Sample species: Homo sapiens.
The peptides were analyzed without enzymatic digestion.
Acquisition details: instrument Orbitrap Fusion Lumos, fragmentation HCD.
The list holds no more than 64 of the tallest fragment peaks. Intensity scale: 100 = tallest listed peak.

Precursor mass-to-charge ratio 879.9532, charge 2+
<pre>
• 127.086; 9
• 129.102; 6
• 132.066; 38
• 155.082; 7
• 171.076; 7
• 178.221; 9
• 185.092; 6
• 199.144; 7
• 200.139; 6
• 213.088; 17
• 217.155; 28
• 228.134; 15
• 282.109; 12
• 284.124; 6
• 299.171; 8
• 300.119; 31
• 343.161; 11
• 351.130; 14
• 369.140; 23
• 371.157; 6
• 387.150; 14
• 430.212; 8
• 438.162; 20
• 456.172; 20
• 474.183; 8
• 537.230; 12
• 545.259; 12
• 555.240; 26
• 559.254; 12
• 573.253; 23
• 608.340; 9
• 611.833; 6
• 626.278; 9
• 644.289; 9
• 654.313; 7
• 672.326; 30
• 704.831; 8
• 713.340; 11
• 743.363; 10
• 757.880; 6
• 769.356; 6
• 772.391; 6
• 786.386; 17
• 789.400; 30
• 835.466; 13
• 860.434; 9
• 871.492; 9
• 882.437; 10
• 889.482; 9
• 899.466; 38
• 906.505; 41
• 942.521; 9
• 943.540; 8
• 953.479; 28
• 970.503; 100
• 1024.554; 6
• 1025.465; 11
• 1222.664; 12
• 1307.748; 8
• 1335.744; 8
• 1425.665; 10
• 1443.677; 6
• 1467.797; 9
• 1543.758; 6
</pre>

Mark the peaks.
127.086 [a2]; 155.082 [b2]; 199.144 [y2-H2O]; 217.155 [y2]; 282.109 [internal PDS-H2O]; 284.124 [internal APD]; 299.171 [internal NLA]; 300.119 [internal PDS]; 371.157 [internal APDS]; 387.150 [internal PDSS]; 430.212 [b4]; 474.183 [internal PDSSS]; 559.254 [b5]; 573.253 [internal PDSSSV]; 608.340 [b6-CH4SO]; 713.340 [b14-H2O^2+]; 769.356 [b7-NH3]; 786.386 [b7]; 789.400 [y8]; 835.466 [b8-CH4SO]; 860.434 [y9]; 882.437 [b8-NH3]; 899.466 [b8]; 906.505 [b9-CH4SO]; 953.479 [b9-NH3]; 970.503 [b9]; 1425.665 [b14-H2O]; 1443.677 [b14]

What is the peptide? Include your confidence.
GPM(ox)KEINLAPDSSSVVV
Probability correct: 0.99
Also possible: none